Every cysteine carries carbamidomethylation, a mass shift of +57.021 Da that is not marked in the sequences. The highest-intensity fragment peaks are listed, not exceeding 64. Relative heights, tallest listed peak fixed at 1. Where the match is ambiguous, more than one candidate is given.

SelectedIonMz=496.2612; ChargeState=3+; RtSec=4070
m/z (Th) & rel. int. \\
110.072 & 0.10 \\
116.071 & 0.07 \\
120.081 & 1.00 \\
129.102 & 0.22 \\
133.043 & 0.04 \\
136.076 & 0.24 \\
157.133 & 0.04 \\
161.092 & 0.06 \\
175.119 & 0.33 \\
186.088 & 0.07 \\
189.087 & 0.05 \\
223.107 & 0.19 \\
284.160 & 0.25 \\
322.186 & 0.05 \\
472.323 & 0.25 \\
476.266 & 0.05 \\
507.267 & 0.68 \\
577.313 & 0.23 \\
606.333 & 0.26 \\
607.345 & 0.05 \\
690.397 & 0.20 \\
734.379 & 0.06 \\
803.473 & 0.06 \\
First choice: TKFVEEFVGQFR (prob. 0.90)
Chemical formula: C70H103N17O19
Intensity explained: 54%
Cleavages seen: 5 of 11
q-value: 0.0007
Measured neutral mass: 1485.762 Da
Residues whose order the peaks leave open: T1-E6, G9-Q10
What each peak is:
  175.119 y1
  322.186 y2
  507.267 y4
  606.333 y5
  734.379 b6
  186.088 internal GQ
  120.081 imm. F

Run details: The sample material stems from Microbacterium sp. Proteins were separated by SDS-PAGE, gel bands were excised and digested with trypsin, and peptides were analysed by nanoLC-MS/MS with a 180-min gradient on a Q Exactive HF. Sample conditions: strain: HG3. The protease used was trypsin. The mass spectrometer used for acquisition was Q Exactive HF.